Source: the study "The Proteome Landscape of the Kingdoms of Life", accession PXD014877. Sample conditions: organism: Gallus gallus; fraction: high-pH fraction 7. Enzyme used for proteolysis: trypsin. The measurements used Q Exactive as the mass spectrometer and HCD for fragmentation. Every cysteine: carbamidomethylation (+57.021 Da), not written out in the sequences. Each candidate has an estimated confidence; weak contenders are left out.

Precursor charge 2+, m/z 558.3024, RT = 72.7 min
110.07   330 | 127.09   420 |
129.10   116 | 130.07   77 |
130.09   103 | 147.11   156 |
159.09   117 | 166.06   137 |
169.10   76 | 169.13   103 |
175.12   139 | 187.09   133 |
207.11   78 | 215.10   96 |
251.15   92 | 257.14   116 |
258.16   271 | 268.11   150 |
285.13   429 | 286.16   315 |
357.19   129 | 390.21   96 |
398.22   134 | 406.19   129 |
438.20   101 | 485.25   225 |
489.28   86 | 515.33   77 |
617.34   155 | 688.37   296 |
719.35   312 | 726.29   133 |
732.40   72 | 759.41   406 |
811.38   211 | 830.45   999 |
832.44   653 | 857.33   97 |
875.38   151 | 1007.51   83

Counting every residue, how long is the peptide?
Number of residues: 11.

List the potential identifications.
  VWAAAQVASGR	almost certain, 99%

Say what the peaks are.
Imm-W = 159.09 | y(1) = 175.12 | a(2) = 258.16 | b(2) = 286.16 | b(3) = 357.19 | y(4) = 390.21 | y(5) = 489.28 | y(6) = 617.34 | y(7) = 688.37 | y(8) = 759.41 | y(9) = 830.45

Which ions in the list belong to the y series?
y1, y4, y5, y6, y7, y8 and y9.